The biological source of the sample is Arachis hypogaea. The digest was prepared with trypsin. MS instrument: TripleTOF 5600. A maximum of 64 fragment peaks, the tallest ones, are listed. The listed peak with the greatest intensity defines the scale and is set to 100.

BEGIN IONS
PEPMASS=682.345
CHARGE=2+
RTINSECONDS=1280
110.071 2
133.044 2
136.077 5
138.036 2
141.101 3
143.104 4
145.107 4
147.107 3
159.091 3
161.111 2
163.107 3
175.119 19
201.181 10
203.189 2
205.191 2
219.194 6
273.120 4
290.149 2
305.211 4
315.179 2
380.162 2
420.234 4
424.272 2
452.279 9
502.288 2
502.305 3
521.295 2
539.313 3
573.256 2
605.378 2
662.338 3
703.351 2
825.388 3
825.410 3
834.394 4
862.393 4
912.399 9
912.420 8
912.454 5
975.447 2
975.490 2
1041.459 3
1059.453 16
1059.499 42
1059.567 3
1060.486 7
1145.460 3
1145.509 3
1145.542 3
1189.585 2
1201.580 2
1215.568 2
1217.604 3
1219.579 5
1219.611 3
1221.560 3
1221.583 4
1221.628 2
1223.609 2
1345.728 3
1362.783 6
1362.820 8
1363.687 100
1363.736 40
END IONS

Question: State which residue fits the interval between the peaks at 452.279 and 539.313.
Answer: Taking the difference yields 87.034, in agreement with serine (S), residue mass 87.032.

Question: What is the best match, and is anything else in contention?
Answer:
#1 (+304.21)-FSYC(+57.02)LVDR	firm, 99%

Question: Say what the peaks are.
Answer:
133.044  imm(C(cam))
136.077  imm(Y)
175.119  y1
273.120  y2-NH3
290.149  y2
305.211  intact tag
452.279  b1
502.305  y4
521.295  b2-H2O
539.313  b2
662.338  y5
825.388  y6
862.393  b4
912.420  y7
975.490  b5
1189.585  b7
1363.687  precursor

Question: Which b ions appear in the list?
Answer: b1, b2, b4, b5 and b7.